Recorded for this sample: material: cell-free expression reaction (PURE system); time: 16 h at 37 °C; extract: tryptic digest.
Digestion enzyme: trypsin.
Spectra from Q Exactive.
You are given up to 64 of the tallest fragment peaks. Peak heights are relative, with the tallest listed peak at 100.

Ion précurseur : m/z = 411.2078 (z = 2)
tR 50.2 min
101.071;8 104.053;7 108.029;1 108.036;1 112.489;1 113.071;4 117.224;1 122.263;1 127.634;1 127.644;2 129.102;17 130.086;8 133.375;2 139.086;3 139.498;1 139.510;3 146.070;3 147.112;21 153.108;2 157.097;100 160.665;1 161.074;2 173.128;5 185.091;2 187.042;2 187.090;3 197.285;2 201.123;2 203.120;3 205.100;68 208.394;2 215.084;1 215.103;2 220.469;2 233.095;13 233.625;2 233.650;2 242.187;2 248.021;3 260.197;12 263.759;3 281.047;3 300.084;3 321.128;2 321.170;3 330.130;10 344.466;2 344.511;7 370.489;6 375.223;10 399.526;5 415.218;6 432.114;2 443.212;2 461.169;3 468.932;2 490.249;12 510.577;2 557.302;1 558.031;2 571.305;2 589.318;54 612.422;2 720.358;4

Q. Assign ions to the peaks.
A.
| m/z | ion |
|---|---|
| 147.112 | y1 +K |
| 260.197 | y2 +L |
| 375.223 | y3 +D |
| 490.249 | y4 +D |
| 589.318 | y5 +V |
| 720.358 | y6 +M |
| 233.095 | b2 +TM |
| 129.102 | y1-H2O |
| 130.086 | y1-NH3 |
| 242.187 | y2-H2O |
| 571.305 | y5-H2O |
| 215.084 | b2-H2O |
| 205.100 | a2 |
| 215.103 | VD internal |
| 330.130 | VDD internal |
| 443.212 | VDDL internal |
| 461.169 | MVDD internal |
| 104.053 | Imm-M |

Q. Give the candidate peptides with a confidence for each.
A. {"TMVDDLK": "99%"}